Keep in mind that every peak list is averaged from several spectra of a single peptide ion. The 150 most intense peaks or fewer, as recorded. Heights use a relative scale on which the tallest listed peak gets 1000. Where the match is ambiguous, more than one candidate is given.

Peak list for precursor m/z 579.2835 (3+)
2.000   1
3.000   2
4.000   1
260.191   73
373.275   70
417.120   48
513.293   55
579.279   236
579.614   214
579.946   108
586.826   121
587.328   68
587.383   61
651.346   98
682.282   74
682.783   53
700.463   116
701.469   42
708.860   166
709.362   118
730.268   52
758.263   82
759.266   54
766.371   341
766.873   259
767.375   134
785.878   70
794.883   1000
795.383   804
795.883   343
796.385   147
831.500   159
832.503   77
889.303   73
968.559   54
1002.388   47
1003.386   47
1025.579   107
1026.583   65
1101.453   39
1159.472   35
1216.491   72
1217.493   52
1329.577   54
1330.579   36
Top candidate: FGDDEFGHMLVN[Deamidated]ILK
Match confidence: confident
Elemental formula: C79H118N18O24S; Calculated monoisotopic mass: 1734.8287 Da; Bonds covered: 12 of 14; Protein match: Fructokinase-2 (FRK2, Q6XZ78); Taxon: Zea mays; Stretches of unproven order: V11-N12, L14-K15
Peak labels:
y14++	794.88
y14++ isotope	795.38
y14++ 2nd isotope	795.88
y13++	766.37
y13++ isotope	766.87
parent+++	579.28
parent+++ isotope	579.61
y12++	708.86
y7+	831.50
y14++ 3rd isotope	796.39
y13++ 2nd isotope	767.38
y10++	586.83
y12++ isotope	709.36
y6+	700.46
parent+++ 2nd isotope	579.95
y9+	1025.58
y11++	651.35
y7+ isotope	832.50
b12++	682.28
y2+	260.19
y3+	373.28
y14-H2O++	785.88
y10++ isotope	587.33
y9+ isotope	1026.58
y5+	587.38
y9++	513.29
y8+	968.56
b12++ isotope	682.78
internal-GDDE	417.12
y6+ isotope	701.47

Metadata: Material from Zea mays was analysed. Frag. method: CID.